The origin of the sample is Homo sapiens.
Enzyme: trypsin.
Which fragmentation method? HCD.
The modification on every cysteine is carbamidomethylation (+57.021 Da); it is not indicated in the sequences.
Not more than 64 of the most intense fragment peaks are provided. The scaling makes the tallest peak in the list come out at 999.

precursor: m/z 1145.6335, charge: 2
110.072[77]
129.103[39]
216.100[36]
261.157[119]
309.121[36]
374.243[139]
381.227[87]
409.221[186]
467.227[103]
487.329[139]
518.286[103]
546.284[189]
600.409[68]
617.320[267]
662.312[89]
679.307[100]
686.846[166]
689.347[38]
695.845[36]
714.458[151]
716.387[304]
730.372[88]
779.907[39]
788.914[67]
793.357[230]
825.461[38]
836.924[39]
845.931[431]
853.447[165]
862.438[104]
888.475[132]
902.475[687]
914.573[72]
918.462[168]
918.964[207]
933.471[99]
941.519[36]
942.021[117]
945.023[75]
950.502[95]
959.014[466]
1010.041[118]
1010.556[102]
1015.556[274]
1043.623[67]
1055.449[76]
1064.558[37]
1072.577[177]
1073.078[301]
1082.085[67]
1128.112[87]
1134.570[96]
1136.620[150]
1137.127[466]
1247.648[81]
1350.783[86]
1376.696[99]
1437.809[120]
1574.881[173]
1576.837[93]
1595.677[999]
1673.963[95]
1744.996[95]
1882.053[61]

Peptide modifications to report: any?
None.

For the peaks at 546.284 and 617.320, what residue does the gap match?
For a gap of 71.036, the match is alanine (A), with residue mass 71.037.

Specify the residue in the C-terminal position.
K, lysine.

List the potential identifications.
SALHHAVHSGHLETVNLLLNK (near certain)

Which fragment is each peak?
ion	m/z
b(17) 2+	902.475
b(18) 2+	959.014
parent-NH3 2+	1137.127
b(16) 2+	845.931
b(7)	716.387
b(20) 2+ M+1	1073.078
b(19) 2+	1015.556
b(6)	617.320
b(5)	546.284
b(4)	409.221
b(20) 2+	1072.577
y(14)	1574.881
b(8)	853.447
y(6)	714.458
parent-H2O 2+	1136.620
y(4)	487.329
y(3)	374.243
y(13)	1437.809
y(2)	261.157
y(18) 2+	1010.041
a(5)	518.286
b(13)	1376.696
b(11)	1134.570
y(15)	1673.963
y(16)	1744.996
b(18)-NH3 2+	950.502
b(15)	1576.837
b(14)-H2O 2+	730.372
a(4)	381.227
y(12)	1350.783
b(12)	1247.648
imm H	110.072
y(8)	914.573
y(5)	600.409
b(15) 2+	788.914
y(9)	1043.623
y(17)	1882.053
b(15)-H2O 2+	779.907
b(16)-H2O 2+	836.924
y(1)-H2O	129.103
y(17) 2+	941.519

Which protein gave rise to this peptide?
Serine/threonine-protein phosphatase 6 regulatory ankyrin repeat subunit C (ANKRD52, Q8NB46), residues 142 to 162.